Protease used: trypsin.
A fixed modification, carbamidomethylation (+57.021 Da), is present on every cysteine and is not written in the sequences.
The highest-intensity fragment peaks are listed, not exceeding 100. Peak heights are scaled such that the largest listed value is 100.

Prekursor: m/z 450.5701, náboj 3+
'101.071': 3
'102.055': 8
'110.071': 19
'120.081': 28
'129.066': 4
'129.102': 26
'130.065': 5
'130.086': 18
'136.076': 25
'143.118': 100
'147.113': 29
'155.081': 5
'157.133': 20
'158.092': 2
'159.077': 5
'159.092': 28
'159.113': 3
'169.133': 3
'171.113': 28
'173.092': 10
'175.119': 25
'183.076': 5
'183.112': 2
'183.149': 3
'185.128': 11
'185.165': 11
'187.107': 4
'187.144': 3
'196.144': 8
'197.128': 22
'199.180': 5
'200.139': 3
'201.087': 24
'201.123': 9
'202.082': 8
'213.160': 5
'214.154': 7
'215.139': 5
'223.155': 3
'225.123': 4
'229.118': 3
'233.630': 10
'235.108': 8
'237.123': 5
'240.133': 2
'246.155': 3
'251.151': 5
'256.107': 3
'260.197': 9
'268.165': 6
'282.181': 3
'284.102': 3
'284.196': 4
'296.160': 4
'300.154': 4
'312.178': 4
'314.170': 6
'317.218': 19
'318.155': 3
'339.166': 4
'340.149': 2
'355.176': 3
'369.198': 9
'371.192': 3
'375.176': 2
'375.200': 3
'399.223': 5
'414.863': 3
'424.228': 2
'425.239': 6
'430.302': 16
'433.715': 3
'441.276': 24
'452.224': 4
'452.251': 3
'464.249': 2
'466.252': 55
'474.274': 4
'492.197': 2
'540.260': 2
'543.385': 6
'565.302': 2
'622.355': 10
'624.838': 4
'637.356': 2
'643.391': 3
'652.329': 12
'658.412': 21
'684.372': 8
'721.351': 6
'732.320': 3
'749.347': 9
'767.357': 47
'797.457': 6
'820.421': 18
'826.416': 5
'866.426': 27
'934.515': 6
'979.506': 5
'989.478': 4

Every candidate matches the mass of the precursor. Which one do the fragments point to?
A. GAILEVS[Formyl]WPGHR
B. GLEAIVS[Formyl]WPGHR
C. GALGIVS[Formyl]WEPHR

Final answer: B, GLEAIVS[Formyl]WPGHR. Matched ions (b and y): 10 for A, 13 for B and 3 for C.

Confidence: fairly high
Peaks accounted for:
a2: 143.118
y4: 466.252
y6: 767.357
Imm-W: 159.092
b2: 171.113
y7: 866.426
y1: 175.119
Imm-H: 110.071
y5: 652.329
y4 2+: 233.630
y6-H2O: 749.347
y3: 369.198
Imm-E: 102.055
internal LEA: 314.170
internal AIVS[Formyl]: 399.223
y8: 979.506
internal LEA-H2O: 296.160
b3: 300.154
internal AIV: 284.196
y2: 312.178
y5-NH3 2+: 318.155
b4: 371.192
y7 2+: 433.715
y6-H2O 2+: 375.176
y1-NH3: 158.092